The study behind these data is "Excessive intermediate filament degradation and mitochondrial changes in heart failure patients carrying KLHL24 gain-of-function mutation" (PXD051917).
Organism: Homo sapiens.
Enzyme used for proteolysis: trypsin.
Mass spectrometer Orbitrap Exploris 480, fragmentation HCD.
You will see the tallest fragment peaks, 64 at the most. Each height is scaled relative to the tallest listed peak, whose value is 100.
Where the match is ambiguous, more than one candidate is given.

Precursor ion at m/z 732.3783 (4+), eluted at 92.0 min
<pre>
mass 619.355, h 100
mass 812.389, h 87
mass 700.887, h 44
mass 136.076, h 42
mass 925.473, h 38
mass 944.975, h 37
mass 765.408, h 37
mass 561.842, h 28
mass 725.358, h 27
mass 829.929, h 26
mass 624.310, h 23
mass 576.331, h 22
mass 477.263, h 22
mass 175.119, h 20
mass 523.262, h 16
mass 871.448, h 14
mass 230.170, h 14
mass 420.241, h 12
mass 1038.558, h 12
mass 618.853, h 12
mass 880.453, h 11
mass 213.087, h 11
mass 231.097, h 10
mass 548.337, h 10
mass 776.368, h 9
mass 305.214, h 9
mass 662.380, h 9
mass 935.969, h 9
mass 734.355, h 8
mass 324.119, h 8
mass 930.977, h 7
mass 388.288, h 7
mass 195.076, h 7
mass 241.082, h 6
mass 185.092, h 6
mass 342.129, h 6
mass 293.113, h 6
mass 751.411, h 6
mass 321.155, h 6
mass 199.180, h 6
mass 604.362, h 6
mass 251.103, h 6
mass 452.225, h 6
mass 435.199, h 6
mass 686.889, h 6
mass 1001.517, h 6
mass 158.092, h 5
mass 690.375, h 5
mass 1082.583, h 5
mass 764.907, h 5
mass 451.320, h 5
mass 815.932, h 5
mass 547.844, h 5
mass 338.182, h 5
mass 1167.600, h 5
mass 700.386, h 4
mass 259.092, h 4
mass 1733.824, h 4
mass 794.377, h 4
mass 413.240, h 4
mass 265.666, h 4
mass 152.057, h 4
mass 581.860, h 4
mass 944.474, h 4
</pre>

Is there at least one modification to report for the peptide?
Modified: yes (a TMTpro tag on the N-terminus and a TMTpro tag on K5).

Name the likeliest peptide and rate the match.
[TMTpro]-DGVNK[TMTpro]DYEETELISTTANYR
Estimated confidence: 99%

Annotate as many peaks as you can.
Imm-Y at 136.08 | y1-NH3+ at 158.09 | y1+ at 175.12 | int. ET-H2O at 213.09 | int. ET at 231.10 | int. EE-H2O at 241.08 | int. EE at 259.09 | int. YE at 293.11 | cleaved tag at 305.21 | y2-NH3+ at 321.16 | y2+ at 338.18 | b1+ at 420.24 | y3-NH3+ at 435.20 | y3+ at 452.23 | b2+ at 477.26 | y4+ at 523.26 | a3+ at 548.34 | b5++ at 561.84 | b3+ at 576.33 | b6++ at 619.36 | y5+ at 624.31 | a4+ at 662.38 | b4+ at 690.38 | b7++ at 700.89 | y6+ at 725.36 | b8++ at 765.41 | y7-H2O+ at 794.38 | y7+ at 812.39 | b9++ at 829.93 | b10-H2O++ at 871.45 | b10++ at 880.45 | y8+ at 925.47 | b11-H2O++ at 935.97 | b11++ at 944.98 | b12++ at 1001.52 | y9+ at 1038.56 | y10+ at 1167.60

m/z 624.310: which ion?
The m/z 624.310 peak is y5+, meaning the last 5 residues (TANYR), charge 1+.

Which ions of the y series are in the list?
y1, y2, y3, y4, y5, y6, y7, y8, y9 and y10.